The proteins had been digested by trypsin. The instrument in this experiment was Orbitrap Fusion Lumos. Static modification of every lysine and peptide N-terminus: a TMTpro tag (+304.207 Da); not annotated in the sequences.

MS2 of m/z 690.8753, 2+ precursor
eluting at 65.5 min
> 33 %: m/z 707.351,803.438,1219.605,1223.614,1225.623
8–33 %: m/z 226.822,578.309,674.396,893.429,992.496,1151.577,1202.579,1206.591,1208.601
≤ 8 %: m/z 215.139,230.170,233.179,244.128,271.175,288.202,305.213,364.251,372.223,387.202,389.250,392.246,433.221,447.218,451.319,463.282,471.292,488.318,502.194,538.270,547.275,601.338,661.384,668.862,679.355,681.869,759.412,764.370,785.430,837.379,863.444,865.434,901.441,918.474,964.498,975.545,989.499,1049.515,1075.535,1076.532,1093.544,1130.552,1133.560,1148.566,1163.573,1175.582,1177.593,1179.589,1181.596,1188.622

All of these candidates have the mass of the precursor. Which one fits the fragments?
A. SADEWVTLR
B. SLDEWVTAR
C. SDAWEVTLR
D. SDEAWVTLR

Choose A, SADEWVTLR.

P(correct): 99%
Ion assignments: 271.175 -> y2-NH3 | 288.202 -> y2 | 305.213 -> intact tag | 364.251 -> a1 | 372.223 -> y3-NH3 | 387.202 -> int. WVT | 389.250 -> y3 | 392.246 -> b1 | 463.282 -> b2 | 471.292 -> y4-NH3 | 488.318 -> y4 | 502.194 -> int. ADEW | 578.309 -> b3 | 674.396 -> y5 | 679.355 -> a4 | 681.869 -> precursor-H2O^2 | 707.351 -> b4 | 785.430 -> y6-H2O | 803.438 -> y6 | 865.434 -> a5 | 893.429 -> b5 | 901.441 -> y7-NH3 | 918.474 -> y7 | 964.498 -> a6 | 989.499 -> y8 | 992.496 -> b6 | 1075.535 -> b7-H2O | 1076.532 -> b7-H2O isotope | 1093.544 -> b7 | 1188.622 -> b8-H2O